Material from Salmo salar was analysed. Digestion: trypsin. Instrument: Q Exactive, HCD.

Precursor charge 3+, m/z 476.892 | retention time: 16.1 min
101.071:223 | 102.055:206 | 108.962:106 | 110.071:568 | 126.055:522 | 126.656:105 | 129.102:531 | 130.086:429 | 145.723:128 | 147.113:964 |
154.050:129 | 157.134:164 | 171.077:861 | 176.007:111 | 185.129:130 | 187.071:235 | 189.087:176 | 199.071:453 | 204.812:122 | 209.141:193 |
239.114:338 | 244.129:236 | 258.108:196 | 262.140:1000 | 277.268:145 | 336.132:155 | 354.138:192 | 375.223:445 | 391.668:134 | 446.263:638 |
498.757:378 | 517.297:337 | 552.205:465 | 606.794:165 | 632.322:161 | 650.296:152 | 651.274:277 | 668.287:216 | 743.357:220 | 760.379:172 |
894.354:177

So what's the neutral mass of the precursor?
Evaluating 3 × (m/z − 1.00728) gives 1427.654 Da.

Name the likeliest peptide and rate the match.
1. ESDTHVQDAALDK: 0.99

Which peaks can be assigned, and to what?
y2 = 262.140, y1 = 147.113, y4 = 446.263, imm. H = 110.071, y1-H2O = 129.102, b5-H2O = 552.205, b2-H2O = 199.071, y3 = 375.223, y1-NH3 = 130.086, y9++ = 498.757, TH internal = 239.114, y5 = 517.297, b6-H2O = 651.274, y2-H2O = 244.129, DA internal = 187.071, imm. Q = 101.071, y7-NH3 = 743.357, a1 = 102.055, DAA internal = 258.108, DTH internal = 354.138, b8-H2O = 894.354, a2 = 189.087, y7 = 760.379, y11++ = 606.794, AL-CO internal = 157.134, y6 = 632.322, DTH-H2O internal = 336.132, AL internal = 185.129

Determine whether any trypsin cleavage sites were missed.
No missed sites.

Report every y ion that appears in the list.
y1, y2, y3, y4, y5, y6, y7, y9 and y11.

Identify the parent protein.
Transcobalamin-2 (TCO2, C0H8M3), residues 206 to 218.